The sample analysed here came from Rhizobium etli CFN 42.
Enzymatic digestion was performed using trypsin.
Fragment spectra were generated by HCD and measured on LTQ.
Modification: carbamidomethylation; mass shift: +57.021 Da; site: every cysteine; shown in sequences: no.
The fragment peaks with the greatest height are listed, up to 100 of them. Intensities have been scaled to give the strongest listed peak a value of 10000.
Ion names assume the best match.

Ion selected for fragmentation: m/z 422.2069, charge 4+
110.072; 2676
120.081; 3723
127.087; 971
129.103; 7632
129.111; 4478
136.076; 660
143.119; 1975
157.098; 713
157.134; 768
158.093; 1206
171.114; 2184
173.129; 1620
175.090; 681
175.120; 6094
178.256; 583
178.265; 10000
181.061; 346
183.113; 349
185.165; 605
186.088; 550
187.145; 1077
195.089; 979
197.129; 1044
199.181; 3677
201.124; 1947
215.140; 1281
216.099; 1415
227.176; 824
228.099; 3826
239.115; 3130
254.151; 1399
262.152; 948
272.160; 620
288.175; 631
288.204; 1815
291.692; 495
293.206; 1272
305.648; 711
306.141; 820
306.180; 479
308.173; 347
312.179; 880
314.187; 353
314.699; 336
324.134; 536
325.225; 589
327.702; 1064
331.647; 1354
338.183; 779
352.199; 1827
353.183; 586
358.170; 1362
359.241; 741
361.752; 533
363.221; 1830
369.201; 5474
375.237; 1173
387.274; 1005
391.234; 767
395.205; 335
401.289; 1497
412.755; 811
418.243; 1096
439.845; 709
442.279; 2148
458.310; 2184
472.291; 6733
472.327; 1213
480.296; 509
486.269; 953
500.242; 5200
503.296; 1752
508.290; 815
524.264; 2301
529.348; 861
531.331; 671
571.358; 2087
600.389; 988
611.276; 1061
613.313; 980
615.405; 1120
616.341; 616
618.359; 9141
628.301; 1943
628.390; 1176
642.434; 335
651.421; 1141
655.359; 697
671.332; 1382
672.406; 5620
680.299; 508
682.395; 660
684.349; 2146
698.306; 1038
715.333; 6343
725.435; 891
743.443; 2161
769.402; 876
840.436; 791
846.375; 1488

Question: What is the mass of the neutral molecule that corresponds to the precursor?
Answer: Evaluating 4 × (m/z − 1.00728) gives 1684.798 Da.

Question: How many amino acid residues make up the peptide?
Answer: Residue count: 15.

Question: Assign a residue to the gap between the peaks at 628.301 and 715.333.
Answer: gap=87.032; residue=serine (S); residue mass=87.032

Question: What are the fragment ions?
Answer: 175.12 -> y1; 312.18 -> y2; 369.20 -> y3; 500.24 -> y4; 628.30 -> y5; 715.33 -> y6; 358.17 -> y6²⁺; 239.12 -> y6³⁺; 846.38 -> y7; 157.10 -> b2; 395.21 -> b4; 508.29 -> b5; 655.36 -> b6; 769.40 -> b7; 840.44 -> b8; 158.09 -> y1-NH3; 611.28 -> y5-NH3; 306.14 -> y5-NH3²⁺; 698.31 -> y6-NH3; 129.10 -> a2; 480.30 -> a5; 338.18 -> int. VTH; 352.20 -> int. THL; 110.07 -> imm(H); 120.08 -> imm(F)

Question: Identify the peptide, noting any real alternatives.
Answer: GVTHLFNAMSQMGHR 99%

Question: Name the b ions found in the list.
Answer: b2, b4, b5, b6, b7 and b8.

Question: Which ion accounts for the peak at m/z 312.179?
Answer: Ion y2 is the peak at m/z 312.179: the last 2 residues (HR), charge 1+.